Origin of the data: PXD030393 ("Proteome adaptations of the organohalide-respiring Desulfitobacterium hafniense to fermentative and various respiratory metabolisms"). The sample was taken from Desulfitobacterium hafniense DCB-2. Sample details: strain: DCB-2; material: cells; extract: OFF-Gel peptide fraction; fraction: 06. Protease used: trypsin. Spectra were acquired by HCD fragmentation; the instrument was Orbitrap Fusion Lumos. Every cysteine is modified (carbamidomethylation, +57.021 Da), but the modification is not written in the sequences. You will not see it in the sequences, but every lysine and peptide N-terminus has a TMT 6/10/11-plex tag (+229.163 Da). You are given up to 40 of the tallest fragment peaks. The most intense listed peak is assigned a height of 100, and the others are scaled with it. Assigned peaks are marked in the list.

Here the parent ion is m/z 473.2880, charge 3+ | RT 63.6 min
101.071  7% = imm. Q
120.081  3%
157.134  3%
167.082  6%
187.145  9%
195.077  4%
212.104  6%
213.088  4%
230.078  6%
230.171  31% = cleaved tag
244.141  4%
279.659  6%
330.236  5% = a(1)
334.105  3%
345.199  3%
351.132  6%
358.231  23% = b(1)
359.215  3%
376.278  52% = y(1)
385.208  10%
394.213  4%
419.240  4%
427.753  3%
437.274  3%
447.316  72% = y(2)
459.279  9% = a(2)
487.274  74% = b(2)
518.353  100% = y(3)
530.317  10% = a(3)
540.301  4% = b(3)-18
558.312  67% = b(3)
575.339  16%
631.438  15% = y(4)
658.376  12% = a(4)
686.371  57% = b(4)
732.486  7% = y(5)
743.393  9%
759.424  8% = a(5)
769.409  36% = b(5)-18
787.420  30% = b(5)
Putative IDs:
- QEAQTLAAK 0.99
Modifications: only the fixed ones
Error: +5.6 ppm
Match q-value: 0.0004
From protein: Large ribosomal subunit protein bL9 (rplI, B8G0I9)
Residues: 63-71